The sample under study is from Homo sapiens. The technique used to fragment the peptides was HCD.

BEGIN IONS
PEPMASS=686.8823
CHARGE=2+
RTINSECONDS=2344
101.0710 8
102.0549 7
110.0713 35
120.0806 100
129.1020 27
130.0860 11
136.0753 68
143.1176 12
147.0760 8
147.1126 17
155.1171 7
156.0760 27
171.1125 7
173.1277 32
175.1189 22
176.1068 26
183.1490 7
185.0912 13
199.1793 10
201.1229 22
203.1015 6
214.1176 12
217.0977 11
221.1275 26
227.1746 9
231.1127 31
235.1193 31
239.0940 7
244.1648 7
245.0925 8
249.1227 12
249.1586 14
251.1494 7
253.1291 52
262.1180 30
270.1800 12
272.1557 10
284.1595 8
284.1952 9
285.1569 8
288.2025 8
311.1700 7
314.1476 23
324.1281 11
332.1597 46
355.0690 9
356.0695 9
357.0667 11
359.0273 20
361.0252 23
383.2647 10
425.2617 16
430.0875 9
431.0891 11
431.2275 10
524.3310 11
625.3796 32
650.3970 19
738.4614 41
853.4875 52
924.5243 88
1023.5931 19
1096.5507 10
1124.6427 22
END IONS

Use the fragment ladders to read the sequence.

Neutral precursor mass: 1371.750 Da, from m/z 686.8823 at charge 2+.

From the C-terminus, the y series, with water plus one proton (19.018) as its origin:
y1 175.1189: +156.1011 = R
y2 288.2025: +113.0836 = L/I
y3 425.2617: +137.0592 = H
y4 524.3310: +99.0693 = V
y5 625.3796: +101.0486 = T
y6 738.4614: +113.0818 = L/I
y7 853.4875: +115.0261 = D
y8 924.5243: +71.0368 = A
y9 1023.5931: +99.0688 = V
y10 1124.6427: +101.0496 = T
What remains between the final y ion and the whole peptide (MH+)? 248.11 = perhaps F + T (order unknown)

Together the steps give <248.11>TVADLTVHLR, with each open stretch written as its mass. L stands for leucine or isoleucine, which have the same mass.

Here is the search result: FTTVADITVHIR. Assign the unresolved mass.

FT accounts for the 248.11 gap (calc. 248.116).
Peptide mass: 1371.751 Da (calculated).

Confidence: 99%
Ion assignments:
* 110.0713 = H immonium
* 120.0806 = F immonium
* 143.1176 = int VA-CO
* 171.1125 = int VA
* 173.1277 = int TV-CO
* 175.1189 = y1
* 185.0912 = int TT-H2O
* 201.1229 = int TV
* 203.1015 = int TT
* 221.1275 = a2
* 231.1127 = b2-H2O
* 249.1227 = b2
* 251.1494 = int HI
* 288.2025 = y2
* 332.1597 = b3-H2O
* 425.2617 = y3
* 431.2275 = b4-H2O
* 524.3310 = y4
* 625.3796 = y5
* 738.4614 = y6
* 853.4875 = y7
* 924.5243 = y8
* 1023.5931 = y9
* 1124.6427 = y10